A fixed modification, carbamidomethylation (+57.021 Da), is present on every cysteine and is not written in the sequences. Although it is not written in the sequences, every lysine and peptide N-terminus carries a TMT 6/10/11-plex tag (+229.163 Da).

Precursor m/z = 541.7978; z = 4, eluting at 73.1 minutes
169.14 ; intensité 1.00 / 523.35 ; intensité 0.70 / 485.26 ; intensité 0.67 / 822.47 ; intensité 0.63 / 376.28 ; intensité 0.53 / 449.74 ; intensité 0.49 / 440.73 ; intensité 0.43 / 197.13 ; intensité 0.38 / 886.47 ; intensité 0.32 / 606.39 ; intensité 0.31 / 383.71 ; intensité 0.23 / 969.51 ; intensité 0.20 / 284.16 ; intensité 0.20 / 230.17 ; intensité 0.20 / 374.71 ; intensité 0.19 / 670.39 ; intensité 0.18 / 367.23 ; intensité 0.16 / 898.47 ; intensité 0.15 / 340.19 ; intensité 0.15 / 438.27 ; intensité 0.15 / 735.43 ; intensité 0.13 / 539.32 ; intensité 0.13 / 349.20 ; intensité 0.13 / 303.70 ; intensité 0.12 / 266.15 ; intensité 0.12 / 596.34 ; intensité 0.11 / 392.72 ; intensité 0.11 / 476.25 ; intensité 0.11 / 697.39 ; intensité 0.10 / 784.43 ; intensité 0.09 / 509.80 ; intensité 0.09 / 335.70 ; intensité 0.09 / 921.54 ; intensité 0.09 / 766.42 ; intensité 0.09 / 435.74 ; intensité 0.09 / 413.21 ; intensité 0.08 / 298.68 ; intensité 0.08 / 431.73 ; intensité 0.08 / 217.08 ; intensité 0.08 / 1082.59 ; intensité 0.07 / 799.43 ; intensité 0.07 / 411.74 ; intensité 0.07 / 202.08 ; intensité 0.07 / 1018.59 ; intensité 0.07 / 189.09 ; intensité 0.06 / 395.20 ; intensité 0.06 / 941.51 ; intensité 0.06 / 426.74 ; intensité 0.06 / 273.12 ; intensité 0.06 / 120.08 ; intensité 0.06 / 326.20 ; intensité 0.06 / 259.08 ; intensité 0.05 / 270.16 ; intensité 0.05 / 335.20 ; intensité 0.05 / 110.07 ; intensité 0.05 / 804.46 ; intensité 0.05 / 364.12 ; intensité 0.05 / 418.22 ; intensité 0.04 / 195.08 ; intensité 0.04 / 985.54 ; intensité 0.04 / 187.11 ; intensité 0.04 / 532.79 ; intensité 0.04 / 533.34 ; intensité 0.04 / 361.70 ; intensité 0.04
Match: HATGTSNAIPVSEM[Oxidation]FK
Assignment confidence: 99%
Alternatives: none in contention
Formula: C89[13C]8H156N22[15N]2O29S
Theoretical neutral mass: 2163.1400 Da
Precursor error: +10.2 ppm
Matched intensity: 90%
Bond coverage: 15 of 15
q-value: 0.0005
Peaks accounted for:
169.14 ; intensité 1.00 <internal PV-CO> / 523.35 ; intensité 0.70 <y_2> / 485.26 ; intensité 0.67 <b_8^2> / 822.47 ; intensité 0.63 <y_5-CH4SO> / 376.28 ; intensité 0.53 <y_1> / 449.74 ; intensité 0.49 <b_7^2> / 440.73 ; intensité 0.43 <b_7-H2O^2> / 197.13 ; intensité 0.38 <internal PV> / 886.47 ; intensité 0.32 <y_5> / 606.39 ; intensité 0.31 <y_3-CH4SO> / 383.71 ; intensité 0.23 <b_6-H2O^2> / 969.51 ; intensité 0.20 <b_8> / 284.16 ; intensité 0.20 <internal PVS> / 230.17 ; intensité 0.20 <cleaved tag> / 374.71 ; intensité 0.19 <unassigned> / 670.39 ; intensité 0.18 <y_3> / 367.23 ; intensité 0.16 <b_1> / 898.47 ; intensité 0.15 <b_7> / 340.19 ; intensité 0.15 <b_5-H2O^2> / 438.27 ; intensité 0.15 <b_2> / 735.43 ; intensité 0.13 <y_4-CH4SO> / 539.32 ; intensité 0.13 <b_3> / 349.20 ; intensité 0.13 <b_5^2> / 303.70 ; intensité 0.12 <y_3-CH4SO^2> / 266.15 ; intensité 0.12 <internal PVS-H2O> / 596.34 ; intensité 0.11 <b_4> / 392.72 ; intensité 0.11 <b_6^2> / 476.25 ; intensité 0.11 <b_8-H2O^2> / 697.39 ; intensité 0.10 <b_5> / 784.43 ; intensité 0.09 <b_6> / 509.80 ; intensité 0.09 <unassigned> / 335.70 ; intensité 0.09 <y_3^2> / 921.54 ; intensité 0.09 <y_6-CH4SO> / 766.42 ; intensité 0.09 <b_6-H2O> / 435.74 ; intensité 0.09 <unassigned> / 413.21 ; intensité 0.08 <internal PVSE> / 298.68 ; intensité 0.08 <b_4^2> / 431.73 ; intensité 0.08 <unassigned> / 217.08 ; intensité 0.08 <internal SE> / 1082.59 ; intensité 0.07 <b_9> / 799.43 ; intensité 0.07 <y_4> / 411.74 ; intensité 0.07 <unassigned> / 202.08 ; intensité 0.07 <internal SN> / 1018.59 ; intensité 0.07 <y_7-CH4SO> / 189.09 ; intensité 0.06 <internal TS> / 395.20 ; intensité 0.06 <unassigned> / 941.51 ; intensité 0.06 <a_8> / 426.74 ; intensité 0.06 <unassigned> / 273.12 ; intensité 0.06 <internal SNA> / 120.08 ; intensité 0.06 <Imm-F> / 326.20 ; intensité 0.06 <unassigned> / 259.08 ; intensité 0.05 <unassigned> / 270.16 ; intensité 0.05 <b_3^2> / 335.20 ; intensité 0.05 <unassigned> / 110.07 ; intensité 0.05 <Imm-H> / 804.46 ; intensité 0.05 <unassigned> / 364.12 ; intensité 0.05 <internal SEM[Oxidation]> / 418.22 ; intensité 0.04 <unassigned> / 195.08 ; intensité 0.04 <unassigned> / 985.54 ; intensité 0.04 <y_6> / 187.11 ; intensité 0.04 <internal VS> / 532.79 ; intensité 0.04 <b_9-H2O^2> / 533.34 ; intensité 0.04 <unassigned> / 361.70 ; intensité 0.04 <unassigned>

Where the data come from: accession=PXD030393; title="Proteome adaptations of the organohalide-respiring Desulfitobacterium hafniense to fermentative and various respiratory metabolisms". In terms of species, the sample is from Desulfitobacterium hafniense DCB-2. Sample details: strain: DCB-2; material: cells; extract: OFF-Gel peptide fraction; fraction: 09. Digestion was done with trypsin. MS instrument: Orbitrap Fusion Lumos | fragmentation: HCD.